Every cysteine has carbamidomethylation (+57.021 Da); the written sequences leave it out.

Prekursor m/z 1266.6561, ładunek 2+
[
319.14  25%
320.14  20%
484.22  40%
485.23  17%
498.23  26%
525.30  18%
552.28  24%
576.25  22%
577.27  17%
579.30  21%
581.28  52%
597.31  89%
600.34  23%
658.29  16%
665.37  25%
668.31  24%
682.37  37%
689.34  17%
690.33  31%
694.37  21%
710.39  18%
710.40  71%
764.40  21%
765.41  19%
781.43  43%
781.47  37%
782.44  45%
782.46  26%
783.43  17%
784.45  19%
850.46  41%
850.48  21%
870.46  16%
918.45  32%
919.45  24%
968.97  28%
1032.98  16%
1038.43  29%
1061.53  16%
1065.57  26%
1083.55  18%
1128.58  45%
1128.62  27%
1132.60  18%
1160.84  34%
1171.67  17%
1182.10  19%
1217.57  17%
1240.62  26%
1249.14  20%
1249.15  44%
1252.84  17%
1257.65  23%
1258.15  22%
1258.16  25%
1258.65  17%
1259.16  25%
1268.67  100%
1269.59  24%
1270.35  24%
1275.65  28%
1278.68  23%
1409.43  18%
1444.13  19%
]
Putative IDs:
1. VAGANAILASNTSSFPITQLGEASGR | 90%
Modifications: none
Formula: C108H178N32O38
Calculated mass: 2531.2980 Da
Precursor error: -0.1 ppm
Bonds covered: 11 of 25
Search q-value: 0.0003
Protein match: 3-hydroxyacyl-CoA dehydrogenase (Q84T13)
Location: 134-159
Neutral mass: 2531.298 Da
Interpreted peaks: y3 = 319.14; b6 = 484.22; b6 iso1 = 485.23; y6 = 576.25; b7-18 = 579.30; b7 = 597.31; y7 = 689.34; b8 = 710.40; b9-17 = 764.40; b9 = 781.43; b10-18 = 850.46; y9 = 918.45; y9 iso1 = 919.45; b12-18 = 1065.57; b12 = 1083.55; y11 = 1128.58; b14-17 = 1240.62; y12 = 1275.65

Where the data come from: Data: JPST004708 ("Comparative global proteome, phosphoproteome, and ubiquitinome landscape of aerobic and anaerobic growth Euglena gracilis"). The origin of the sample is Euglena gracilis. Recorded for this sample: strain: NIES-48; material: cells; treatment: anaerobic (sealed, dark, no shaking, 2 days); medium: nitrogen-free modified Cramer-Myers medium pH 3.5; extract: K-epsilon-GG ubiquitin remnant peptide enrichment; method: timsTOF HT, 60 min gradient, DDA. Enzyme: trypsin. Expect fragment mass errors of up to 0.5 m/z.